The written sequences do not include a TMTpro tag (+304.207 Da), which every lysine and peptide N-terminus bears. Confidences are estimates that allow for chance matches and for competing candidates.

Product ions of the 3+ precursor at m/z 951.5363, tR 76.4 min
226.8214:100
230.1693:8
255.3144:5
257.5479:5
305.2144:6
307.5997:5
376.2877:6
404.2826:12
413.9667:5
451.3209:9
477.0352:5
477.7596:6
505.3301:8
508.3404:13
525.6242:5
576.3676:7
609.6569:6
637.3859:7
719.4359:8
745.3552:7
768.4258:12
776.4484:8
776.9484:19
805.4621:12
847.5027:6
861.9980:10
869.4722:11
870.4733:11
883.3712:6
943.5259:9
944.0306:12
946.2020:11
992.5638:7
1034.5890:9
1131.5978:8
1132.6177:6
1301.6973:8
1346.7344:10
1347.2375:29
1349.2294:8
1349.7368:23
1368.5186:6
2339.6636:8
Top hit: VTAVEAKEDGIYVTMEGK
Match confidence: 99%
Molecular formula: C108[13C]21H213N23[15N]6O39S | Calculated mass: 2851.5823 Da | Precursor error: +1.7 ppm | Backbone bonds with an ion: 10 of 17 | Neutral mass: 2851.587 Da
Marked peaks: 508.3404 = y2 | 404.2826 = b1 | 768.4258 = y4 | 870.4733 = y5+i | 869.4722 = y5 | 451.3209 = y1 | 776.4484 = b9^2 | 1131.5978 = y7 | 505.3301 = b2 | 1301.6973 = y9 | 576.3676 = b3 | 992.5638 = b13^2 | 637.3859 = y3 | 305.2144 = intact tag | 376.2877 = a1

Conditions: The proteins had been digested by trypsin. The instrument used was Orbitrap Fusion Lumos.